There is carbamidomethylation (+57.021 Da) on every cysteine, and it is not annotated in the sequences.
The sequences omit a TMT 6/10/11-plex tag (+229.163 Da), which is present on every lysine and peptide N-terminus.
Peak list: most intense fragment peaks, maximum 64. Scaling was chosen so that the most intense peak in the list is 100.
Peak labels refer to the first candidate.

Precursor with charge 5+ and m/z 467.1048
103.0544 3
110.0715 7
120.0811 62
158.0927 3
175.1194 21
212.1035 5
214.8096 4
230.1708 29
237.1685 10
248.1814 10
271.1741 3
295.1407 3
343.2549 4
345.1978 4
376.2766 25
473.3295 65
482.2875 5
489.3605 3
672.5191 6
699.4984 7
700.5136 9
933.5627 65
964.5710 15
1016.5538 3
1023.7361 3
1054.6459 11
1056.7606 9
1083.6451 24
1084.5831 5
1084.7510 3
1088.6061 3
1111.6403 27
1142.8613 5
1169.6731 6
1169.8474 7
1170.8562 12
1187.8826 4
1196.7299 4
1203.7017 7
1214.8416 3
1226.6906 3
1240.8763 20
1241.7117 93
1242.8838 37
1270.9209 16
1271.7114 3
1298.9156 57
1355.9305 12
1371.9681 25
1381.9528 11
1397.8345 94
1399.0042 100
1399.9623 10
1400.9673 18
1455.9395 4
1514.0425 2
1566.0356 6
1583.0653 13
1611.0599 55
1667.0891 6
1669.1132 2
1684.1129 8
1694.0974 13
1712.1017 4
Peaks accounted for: {"376.28": "y1", "473.33": "y2", "237.17": "y2++", "700.51": "b2", "1170.86": "b4", "1298.92": "b5", "1399.96": "b6", "1611.06": "b8", "1712.10": "b9", "1381.95": "b6-H2O", "1694.10": "b9-H2O", "672.52": "a2", "1142.86": "a4", "1270.92": "a5", "1371.97": "a6", "1583.07": "a8", "1684.11": "a9", "120.08": "immonium F", "230.17": "cleaved tag"}
Proposed peptide: KIKLQTPNTFPK
Conf.: firm
Runners-up: -
Mods: only the fixed ones; Molecular formula: C98[13C]16H191N21[15N]4O25; Monoisotopic mass: 2330.4861 Da; Error: +0.6 ppm; Explained intensity: 39%; Bond coverage: 8 of 11; From protein: Nucleolar and coiled-body phosphoprotein 1 (NOLC1, Q14978); Organism: Homo sapiens; Precursor neutral mass: 2330.488 Da

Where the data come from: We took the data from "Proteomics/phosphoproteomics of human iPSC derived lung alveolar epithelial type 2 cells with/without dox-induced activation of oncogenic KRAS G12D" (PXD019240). Organism of origin: Homo sapiens. The sample: strain: iPSC line with NKX2-1 GFP and SFTPC tdTomato reporters; material: iPSC-derived alveolar epithelial type 2 cells; genotype: doxycycline-inducible KRAS G12D in AAVS1; extract: whole proteome; tmt mix: doxycycline vs vehicle. Peptides were generated by digestion with trypsin. Recorded on Q Exactive HF-X. The software merged each recognised isotope cluster into one peak at charge 1.